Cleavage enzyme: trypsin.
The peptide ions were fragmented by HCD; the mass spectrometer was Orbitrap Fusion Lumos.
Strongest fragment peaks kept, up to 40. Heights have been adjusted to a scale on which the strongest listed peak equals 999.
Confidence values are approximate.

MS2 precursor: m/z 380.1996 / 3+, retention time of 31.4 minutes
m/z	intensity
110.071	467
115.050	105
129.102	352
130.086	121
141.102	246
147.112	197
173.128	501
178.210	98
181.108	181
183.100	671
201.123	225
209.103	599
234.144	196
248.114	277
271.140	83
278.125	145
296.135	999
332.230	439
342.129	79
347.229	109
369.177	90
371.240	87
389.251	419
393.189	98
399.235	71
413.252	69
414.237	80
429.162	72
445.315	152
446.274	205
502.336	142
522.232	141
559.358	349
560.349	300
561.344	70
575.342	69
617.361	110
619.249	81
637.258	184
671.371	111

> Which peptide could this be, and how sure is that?
HASPEDIK[GG]K
Probability: 99%

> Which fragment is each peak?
{"b3": 296.14, "b2": 209.10, "immonium H": 110.07, "y2": 389.25, "y1-18": 129.10, "y1": 147.11, "b6": 637.26, "a2": 181.11, "b3-18": 278.13, "y3": 502.34, "b5": 522.23, "y1-17": 130.09, "y4": 617.36, "b4": 393.19, "y2-18": 371.24, "b6-18": 619.25, "int PED": 342.13, "int SPED": 429.16}

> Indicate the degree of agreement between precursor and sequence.
m/z (calc) = 380.1999; error = -0.8 ppm.

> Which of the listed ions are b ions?
b2, b3, b4, b5 and b6.

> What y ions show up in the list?
y1, y2, y3 and y4.